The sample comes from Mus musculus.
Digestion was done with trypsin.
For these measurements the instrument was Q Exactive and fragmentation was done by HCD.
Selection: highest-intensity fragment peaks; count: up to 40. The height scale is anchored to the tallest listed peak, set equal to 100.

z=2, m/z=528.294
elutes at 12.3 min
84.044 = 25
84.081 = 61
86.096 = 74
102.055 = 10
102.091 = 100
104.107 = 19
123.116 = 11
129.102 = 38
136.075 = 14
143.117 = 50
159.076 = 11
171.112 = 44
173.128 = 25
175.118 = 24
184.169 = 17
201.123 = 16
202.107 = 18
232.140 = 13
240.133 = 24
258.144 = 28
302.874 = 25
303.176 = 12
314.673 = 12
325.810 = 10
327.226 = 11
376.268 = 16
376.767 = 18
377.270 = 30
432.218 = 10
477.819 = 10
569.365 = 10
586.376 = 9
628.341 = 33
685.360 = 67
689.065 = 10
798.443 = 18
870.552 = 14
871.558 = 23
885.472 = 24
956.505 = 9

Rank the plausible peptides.
VASLGPVEQR [very strong, 99%]

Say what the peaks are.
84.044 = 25 Imm-E-H2O
84.081 = 61 ?
86.096 = 74 Imm-L/I
102.055 = 10 Imm-E
102.091 = 100 ?
104.107 = 19 ?
123.116 = 11 ?
129.102 = 38 ?
136.075 = 14 ?
143.117 = 50 a(2)
159.076 = 11 internal-AS
171.112 = 44 b(2)
173.128 = 25 internal-SL-CO
175.118 = 24 y(1)
184.169 = 17 ?
201.123 = 16 internal-SL
202.107 = 18 ?
232.140 = 13 ?
240.133 = 24 b(3)-H2O
258.144 = 28 b(3)
302.874 = 25 ?
303.176 = 12 y(2)
314.673 = 12 y(5)²⁺
325.810 = 10 ?
327.226 = 11 ?
376.268 = 16 ?
376.767 = 18 ?
377.270 = 30 ?
432.218 = 10 y(3)
477.819 = 10 ?
569.365 = 10 ?
586.376 = 9 ?
628.341 = 33 y(5)
685.360 = 67 y(6)
689.065 = 10 ?
798.443 = 18 y(7)
870.552 = 14 ?
871.558 = 23 ?
885.472 = 24 y(8)
956.505 = 9 y(9)

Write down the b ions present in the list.
b2 and b3.

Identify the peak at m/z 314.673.
At m/z 314.673: y(5)²⁺, corresponding to the last 5 residues (PVEQR), charge 2+.

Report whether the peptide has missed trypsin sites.
None were missed.

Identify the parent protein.
Protein arginine methyltransferase NDUFAF7, mitochondrial (Ndufaf7, Q9CWG8), residues 343 to 352.